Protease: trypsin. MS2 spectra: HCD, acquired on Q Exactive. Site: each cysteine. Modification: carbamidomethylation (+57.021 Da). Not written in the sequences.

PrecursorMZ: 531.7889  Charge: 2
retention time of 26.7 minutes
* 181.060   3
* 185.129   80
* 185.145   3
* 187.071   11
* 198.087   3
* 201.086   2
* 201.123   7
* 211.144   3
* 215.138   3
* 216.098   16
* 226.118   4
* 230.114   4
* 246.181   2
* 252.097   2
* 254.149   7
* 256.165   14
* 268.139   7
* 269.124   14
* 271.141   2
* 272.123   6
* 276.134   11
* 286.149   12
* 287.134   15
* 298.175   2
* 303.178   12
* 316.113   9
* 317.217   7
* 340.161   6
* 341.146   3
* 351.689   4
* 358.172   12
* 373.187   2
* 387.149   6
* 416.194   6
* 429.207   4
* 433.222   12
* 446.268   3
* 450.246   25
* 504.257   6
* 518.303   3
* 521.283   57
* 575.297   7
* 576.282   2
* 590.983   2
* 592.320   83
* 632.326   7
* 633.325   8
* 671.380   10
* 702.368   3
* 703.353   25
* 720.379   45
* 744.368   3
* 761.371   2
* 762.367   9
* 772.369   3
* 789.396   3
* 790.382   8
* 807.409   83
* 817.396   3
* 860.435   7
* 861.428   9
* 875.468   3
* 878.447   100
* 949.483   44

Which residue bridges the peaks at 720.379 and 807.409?
Delta = 87.030; match: serine (S) (residue mass 87.032).

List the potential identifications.
LAASQAAFQR 0.99

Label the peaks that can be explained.
303.178	y2
450.246	y3
521.283	y4
592.320	y5
720.379	y6
807.409	y7
878.447	y8
949.483	y9
185.129	b2
256.165	b3
286.149	y2-NH3
433.222	y3-NH3
504.257	y4-NH3
575.297	y5-NH3
703.353	y6-NH3
789.396	y7-H2O
790.382	y7-NH3
860.435	y8-H2O
861.428	y8-NH3
198.087	int. SQ-H2O
216.098	int. SQ
230.114	int. AAS
269.124	int. ASQ-H2O
271.141	int. QAA
276.134	int. FQ
287.134	int. ASQ
358.172	int. AASQ

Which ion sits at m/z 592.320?
Identity of m/z 592.320: y5 - the last 5 residues (AAFQR), charge 1+.

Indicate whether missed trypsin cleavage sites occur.
Zero missed sites.

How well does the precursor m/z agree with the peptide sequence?
Calculated m/z 531.7882 implies an error of +1.4 ppm.

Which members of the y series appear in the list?
y2, y3, y4, y5, y6, y7, y8 and y9.